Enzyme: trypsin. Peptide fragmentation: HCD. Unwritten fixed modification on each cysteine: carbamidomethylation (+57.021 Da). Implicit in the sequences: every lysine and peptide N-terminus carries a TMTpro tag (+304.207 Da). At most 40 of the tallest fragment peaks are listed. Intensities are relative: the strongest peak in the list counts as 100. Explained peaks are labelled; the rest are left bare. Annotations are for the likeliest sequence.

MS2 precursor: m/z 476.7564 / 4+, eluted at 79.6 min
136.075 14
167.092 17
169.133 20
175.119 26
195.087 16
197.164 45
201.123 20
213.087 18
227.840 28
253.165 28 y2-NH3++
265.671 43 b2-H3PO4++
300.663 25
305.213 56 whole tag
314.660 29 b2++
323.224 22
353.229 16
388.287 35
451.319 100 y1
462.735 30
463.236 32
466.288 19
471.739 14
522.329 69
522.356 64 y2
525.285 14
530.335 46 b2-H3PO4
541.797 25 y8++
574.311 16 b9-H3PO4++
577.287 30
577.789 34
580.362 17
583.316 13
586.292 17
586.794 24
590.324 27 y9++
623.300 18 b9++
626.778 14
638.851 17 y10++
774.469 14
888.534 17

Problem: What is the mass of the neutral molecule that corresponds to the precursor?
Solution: A neutral mass of 1902.996 Da follows from (m/z − 1.00728) × 4.

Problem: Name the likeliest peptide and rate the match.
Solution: RS[+79.9663]PPPGPDGHAK
ID confidence: secure

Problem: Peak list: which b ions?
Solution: b2 and b9.

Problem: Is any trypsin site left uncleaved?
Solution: Missed after R1; count 1.

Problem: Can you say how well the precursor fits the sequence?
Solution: Referenced to the computed m/z of 476.7563, the error is +0.1 ppm.